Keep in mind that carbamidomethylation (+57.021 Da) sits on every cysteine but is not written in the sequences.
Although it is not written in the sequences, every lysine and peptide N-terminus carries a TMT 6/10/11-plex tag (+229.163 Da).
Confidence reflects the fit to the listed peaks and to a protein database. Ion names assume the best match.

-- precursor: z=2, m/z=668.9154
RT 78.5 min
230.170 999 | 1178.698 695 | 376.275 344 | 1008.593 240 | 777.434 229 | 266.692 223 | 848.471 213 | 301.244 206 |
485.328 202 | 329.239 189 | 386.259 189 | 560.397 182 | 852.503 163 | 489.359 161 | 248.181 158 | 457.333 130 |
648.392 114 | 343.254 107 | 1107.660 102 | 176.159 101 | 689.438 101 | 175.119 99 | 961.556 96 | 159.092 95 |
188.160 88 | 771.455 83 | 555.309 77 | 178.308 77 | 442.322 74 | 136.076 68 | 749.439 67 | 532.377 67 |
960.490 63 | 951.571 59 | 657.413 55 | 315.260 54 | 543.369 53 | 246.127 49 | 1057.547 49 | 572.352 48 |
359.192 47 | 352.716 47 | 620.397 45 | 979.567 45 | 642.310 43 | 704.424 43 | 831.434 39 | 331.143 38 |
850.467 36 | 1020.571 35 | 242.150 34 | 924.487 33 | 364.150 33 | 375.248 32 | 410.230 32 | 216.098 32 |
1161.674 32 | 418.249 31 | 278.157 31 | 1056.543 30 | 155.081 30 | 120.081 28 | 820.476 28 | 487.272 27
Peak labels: 136.076 (Imm-Y); 230.170 (whole tag); 301.244 (a1); 329.239 (b1); 364.150 (internal YEA); 376.275 (y1); 386.259 (b2); 457.333 (a3); 485.328 (b3); 489.359 (y2); 543.369 (y3-NH3); 560.397 (y3); 620.397 (a4); 648.392 (b4); 689.438 (y4); 749.439 (a5); 777.434 (b5); 820.476 (a6); 848.471 (b6); 852.503 (y5); 951.571 (y6); 961.556 (b7); 1008.593 (y7)
What it could be:
* VGVYEALK	0.99
Modifications: only the fixed ones
Elemental formula: C57[13C]8H107N11[15N]2O16
Precursor mass error: -0.4 ppm
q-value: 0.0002
Cleavage: one end was not made by the enzyme
Residues whose order the peaks leave open: none

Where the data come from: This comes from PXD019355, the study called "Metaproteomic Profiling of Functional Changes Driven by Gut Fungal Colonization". In terms of species, the sample is from Mus musculus. Recorded for this sample: material: jejunal tissue. Protease used: trypsin. Spectra were recorded on Orbitrap Fusion Lumos using HCD fragmentation.